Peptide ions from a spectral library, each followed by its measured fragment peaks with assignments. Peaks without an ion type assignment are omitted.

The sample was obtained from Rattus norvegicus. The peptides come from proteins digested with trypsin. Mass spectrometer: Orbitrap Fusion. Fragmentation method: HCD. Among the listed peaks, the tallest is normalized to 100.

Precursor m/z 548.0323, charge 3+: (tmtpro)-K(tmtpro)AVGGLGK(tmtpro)
305.215 <98> [tag ion]  369.262 <39> [b1^2]  404.781 <58> [b2^2]  451.320 <74> [y1]  454.315 <35> [b3^2]
491.315 <100> [y2-17]  508.342 <77> [y2]  735.468 <100> [y5]  905.572 <41> [y7]
Est. probability: 0.99

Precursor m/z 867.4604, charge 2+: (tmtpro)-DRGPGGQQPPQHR
175.119 <58> [y1]  295.151 <7> [y2-17]  312.178 <7> [y2]  420.241 <12> [b1]  550.792 <8> [b8^2]
576.342 <14> [b2]  599.318 <7> [b9^2]  617.315 <16> [y5-17]  634.342 <28> [y5]  649.329 <9> [y12-17^2]
657.842 <56> [y12^2]  711.874 <9> [b11^2]  780.402 <5> [b12^2]  858.454 <23> [precursor-18^2]  858.947 <100> [precursor-17^2]
972.518 <5> [b7]  1072.581 <17> [a8]  1083.549 <7> [b8-17]  1100.577 <19> [b8]  1101.563 <8> [y10]
1158.576 <16> [y11]  1297.651 <5> [y12-17]  1394.743 <6> [a11]  1422.739 <7> [b11]  1531.803 <7> [a12]
1559.794 <16> [b12]
Est. probability: 0.99

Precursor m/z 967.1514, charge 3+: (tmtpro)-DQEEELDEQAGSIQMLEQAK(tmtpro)
200.103 <8> [QA internal]  240.098 <11> [QE-18 internal]  242.150 <12> [IQ internal]  245.077 <17> [DE internal]  258.108 <8> [QE internal]
259.093 <8> [EE internal]  305.214 <19> [tag ion]  358.161 <9> [ELD internal]  373.135 <12> [DEQ internal]  420.241 <19> [b1]
451.320 <100> [y1]  522.357 <57> [y2]  548.300 <14> [b2]  633.388 <10> [y3-17]  650.415 <34> [y3]
677.342 <22> [b3]  761.445 <8> [y4-18]  779.457 <38> [y4]  806.384 <33> [b4]  892.541 <17> [y5]
935.427 <52> [b5]  1023.582 <13> [y6]  1048.510 <35> [b6]  1151.637 <11> [y7]  1163.537 <30> [b7]
1292.578 <17> [b8]
Est. probability: 0.99